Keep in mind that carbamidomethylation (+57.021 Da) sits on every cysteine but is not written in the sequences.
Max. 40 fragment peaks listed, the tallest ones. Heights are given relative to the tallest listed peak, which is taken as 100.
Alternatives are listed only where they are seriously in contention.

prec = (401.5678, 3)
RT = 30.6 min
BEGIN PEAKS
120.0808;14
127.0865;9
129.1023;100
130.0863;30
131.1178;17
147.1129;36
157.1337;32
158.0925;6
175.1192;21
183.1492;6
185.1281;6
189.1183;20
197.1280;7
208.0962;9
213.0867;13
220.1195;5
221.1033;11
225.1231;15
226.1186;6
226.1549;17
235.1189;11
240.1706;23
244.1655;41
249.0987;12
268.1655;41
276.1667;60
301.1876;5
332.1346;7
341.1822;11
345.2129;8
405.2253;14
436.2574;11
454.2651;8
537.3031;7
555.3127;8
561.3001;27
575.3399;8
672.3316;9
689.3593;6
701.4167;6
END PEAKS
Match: (+26)-IQHPDKLTPK
Confidence: 85%
Modifications: an acetaldehyde adduct on the N-terminus
Theoretical neutral mass: 1201.6819 Da
Error: -0.3 ppm
Intensity explained: 49%
Bond coverage: 6 of 9
Organism: Treponema denticola
Order not shown by the fragments: I1-Q2, D5-L7
Peaks accounted for:
BEGIN PEAKS
120.0808;14 [n/a]
127.0865;9 [n/a]
129.1023;100 [y(1)-H2O]
130.0863;30 [y(1)-NH3]
131.1178;17 [n/a]
147.1129;36 [y(1)]
157.1337;32 [n/a]
158.0925;6 [n/a]
175.1192;21 [n/a]
183.1492;6 [n/a]
185.1281;6 [n/a]
189.1183;20 [n/a]
197.1280;7 [n/a]
208.0962;9 [n/a]
213.0867;13 [n/a]
220.1195;5 [n/a]
221.1033;11 [n/a]
225.1231;15 [n/a]
226.1186;6 [n/a]
226.1549;17 [y(2)-H2O]
235.1189;11 [n/a]
240.1706;23 [a(2)]
244.1655;41 [y(2)]
249.0987;12 [n/a]
268.1655;41 [b(2)]
276.1667;60 [n/a]
301.1876;5 [n/a]
332.1346;7 [n/a]
341.1822;11 [int. PDK]
345.2129;8 [y(3)]
405.2253;14 [b(3)]
436.2574;11 [n/a]
454.2651;8 [int. PDKL]
537.3031;7 [n/a]
555.3127;8 [int. PDKLT]
561.3001;27 [n/a]
575.3399;8 [n/a]
672.3316;9 [n/a]
689.3593;6 [n/a]
701.4167;6 [y(6)]
END PEAKS

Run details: The biological source of the sample is Treponema denticola ATCC 35405. Conditions of this sample: strain: ATCC 35405. Digestion of the proteins employed trypsin. Tandem mass spectra were obtained on Q Exactive.